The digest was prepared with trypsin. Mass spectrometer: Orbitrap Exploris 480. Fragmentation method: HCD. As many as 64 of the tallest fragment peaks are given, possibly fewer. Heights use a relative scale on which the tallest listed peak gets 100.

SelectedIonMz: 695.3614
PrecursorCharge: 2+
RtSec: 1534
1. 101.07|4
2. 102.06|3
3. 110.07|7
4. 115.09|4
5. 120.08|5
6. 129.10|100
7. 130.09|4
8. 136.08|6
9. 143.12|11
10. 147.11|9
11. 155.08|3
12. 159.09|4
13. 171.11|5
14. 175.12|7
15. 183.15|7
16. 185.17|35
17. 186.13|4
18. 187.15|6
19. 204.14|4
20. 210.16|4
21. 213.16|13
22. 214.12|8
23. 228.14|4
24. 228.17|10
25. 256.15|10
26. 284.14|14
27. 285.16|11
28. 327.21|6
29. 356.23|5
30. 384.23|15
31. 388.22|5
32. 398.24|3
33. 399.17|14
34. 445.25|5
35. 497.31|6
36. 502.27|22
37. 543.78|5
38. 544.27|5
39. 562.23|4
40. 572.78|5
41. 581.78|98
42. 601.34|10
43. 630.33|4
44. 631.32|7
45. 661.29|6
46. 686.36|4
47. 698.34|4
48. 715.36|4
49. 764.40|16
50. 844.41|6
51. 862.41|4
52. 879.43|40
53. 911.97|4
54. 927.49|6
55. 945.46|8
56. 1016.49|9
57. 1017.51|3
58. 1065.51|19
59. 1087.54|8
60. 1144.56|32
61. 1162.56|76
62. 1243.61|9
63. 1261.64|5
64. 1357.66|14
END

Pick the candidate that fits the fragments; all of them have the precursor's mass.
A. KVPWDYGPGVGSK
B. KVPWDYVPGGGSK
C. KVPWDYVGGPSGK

Answer: C, KVPWDYVGGPSGK. Matched b and y ions per candidate: 11 for A, 12 for B and 15 for C.

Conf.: 0.90
Annotation: 129.10: y1-H2O, 130.09: y1-NH3, 136.08: imm(Y), 147.11: y1, 155.08: internal GP, 159.09: imm(W), 186.13: y2-H2O, 204.14: y2, 210.16: b2-H2O, 214.12: internal VGG, 228.17: b2, 256.15: internal PW-CO, 284.14: internal PW, 388.22: y4, 399.17: internal PWD, 445.25: y5, 502.27: y6, 562.23: internal PWDY, 572.78: y11-H2O++, 581.78: y11++, 601.34: y7, 631.32: y12++, 686.36: precursor-H2O++, 764.40: y8, 862.41: y9-NH3, 879.43: y9, 927.49: b8-H2O, 1065.51: y10, 1144.56: y11-H2O, 1162.56: y11, 1243.61: b12, 1261.64: y12